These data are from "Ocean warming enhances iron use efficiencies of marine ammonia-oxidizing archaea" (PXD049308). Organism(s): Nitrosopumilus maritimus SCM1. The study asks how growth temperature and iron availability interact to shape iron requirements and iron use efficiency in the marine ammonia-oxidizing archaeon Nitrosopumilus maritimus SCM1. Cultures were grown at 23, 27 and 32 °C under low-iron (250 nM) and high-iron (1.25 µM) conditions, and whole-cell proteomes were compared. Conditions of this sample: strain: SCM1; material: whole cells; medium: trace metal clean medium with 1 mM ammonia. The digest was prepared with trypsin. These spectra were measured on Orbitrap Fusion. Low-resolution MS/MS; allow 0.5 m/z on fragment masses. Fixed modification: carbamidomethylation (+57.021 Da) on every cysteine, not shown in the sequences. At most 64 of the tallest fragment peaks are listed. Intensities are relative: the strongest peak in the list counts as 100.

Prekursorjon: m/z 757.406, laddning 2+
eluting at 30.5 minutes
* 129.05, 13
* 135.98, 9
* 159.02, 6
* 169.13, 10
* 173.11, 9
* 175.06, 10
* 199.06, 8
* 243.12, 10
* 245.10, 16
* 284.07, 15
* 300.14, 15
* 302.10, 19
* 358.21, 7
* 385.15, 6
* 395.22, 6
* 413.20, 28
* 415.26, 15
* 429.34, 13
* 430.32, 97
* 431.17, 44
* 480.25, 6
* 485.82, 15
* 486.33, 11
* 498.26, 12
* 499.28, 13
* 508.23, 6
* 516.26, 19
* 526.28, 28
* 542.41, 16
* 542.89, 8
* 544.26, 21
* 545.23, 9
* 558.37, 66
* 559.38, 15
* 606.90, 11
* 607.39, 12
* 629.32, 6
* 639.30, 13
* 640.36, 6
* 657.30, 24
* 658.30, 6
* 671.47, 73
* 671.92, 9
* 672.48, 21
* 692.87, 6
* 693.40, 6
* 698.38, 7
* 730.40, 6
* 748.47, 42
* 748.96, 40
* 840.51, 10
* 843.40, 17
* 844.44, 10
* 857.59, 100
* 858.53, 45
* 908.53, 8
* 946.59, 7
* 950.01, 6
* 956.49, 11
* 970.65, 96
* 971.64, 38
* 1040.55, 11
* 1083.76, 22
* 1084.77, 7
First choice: EGDEILWLKPTGR
Probability correct: 0.99
Calculated monoisotopic mass: 1512.7936 Da | Backbone bonds with an ion: 9 of 12 | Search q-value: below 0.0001 | From protein: ferredoxin--NADP(+) reductase (Nmar_0253, A9A321) | Measured neutral mass: 1512.797 Da
Assigned peaks: 169.13 b2-H2O; 175.06 y1; 284.07 b3-H2O; 302.10 b3; 413.20 b4-H2O; 429.34 y7^2; 430.32 y4; 485.82 y8^2; 516.26 a5; 526.28 b5-H2O; 542.41 y9^2; 544.26 b5; 545.23 b5 13C; 558.37 y5; 559.38 y5 13C; 606.90 y10^2; 629.32 a6; 639.30 b6-H2O; 657.30 b6; 658.30 b6 13C; 671.47 y6; 692.87 y12^2; 748.47 prec-H2O^2; 840.51 y7-NH3; 843.40 b7; 844.44 b7 13C; 857.59 y7; 858.53 y7 13C; 956.49 b8; 970.65 y8; 971.64 y8 13C; 1083.76 y9; 1084.77 y9 13C